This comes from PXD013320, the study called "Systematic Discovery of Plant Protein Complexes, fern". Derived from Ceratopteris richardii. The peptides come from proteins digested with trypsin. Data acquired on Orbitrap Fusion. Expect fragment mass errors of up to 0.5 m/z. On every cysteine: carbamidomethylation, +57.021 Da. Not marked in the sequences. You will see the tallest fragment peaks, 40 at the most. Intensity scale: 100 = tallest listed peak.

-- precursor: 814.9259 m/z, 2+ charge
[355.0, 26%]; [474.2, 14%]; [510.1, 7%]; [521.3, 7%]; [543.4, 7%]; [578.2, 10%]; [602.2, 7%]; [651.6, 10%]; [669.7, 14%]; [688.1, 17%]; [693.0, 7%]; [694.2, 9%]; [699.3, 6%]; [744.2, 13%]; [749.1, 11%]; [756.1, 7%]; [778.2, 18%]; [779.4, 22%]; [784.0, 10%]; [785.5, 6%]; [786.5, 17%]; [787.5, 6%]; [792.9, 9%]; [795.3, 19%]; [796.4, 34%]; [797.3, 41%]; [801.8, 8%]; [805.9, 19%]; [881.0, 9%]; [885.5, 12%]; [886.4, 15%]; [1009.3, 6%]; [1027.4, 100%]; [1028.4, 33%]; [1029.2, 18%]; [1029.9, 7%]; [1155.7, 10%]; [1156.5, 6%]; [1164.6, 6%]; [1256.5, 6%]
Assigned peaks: 1027.4 y10, 1028.4 y10+i, 355.0 b4-H2O, 805.9 p-H2O^2, 474.2 b5, 744.2 y7, 885.5 b9, 1155.7 y11, 578.2 y11^2, 693.0 y14^2, 602.2 b6, 543.4 y5, 1256.5 y12, 699.3 b7, 1156.5 y11+i, 1009.3 y10-H2O
Proposed peptide: MLGATKPADSNPGTIR [almost certain, 99%]
PTMs: none | Elemental formula: C68H117N21O23S | Intensity explained: 46% | Bonds covered: 7 of 15 | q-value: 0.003 | Protein's organism: Ceratopteris richardii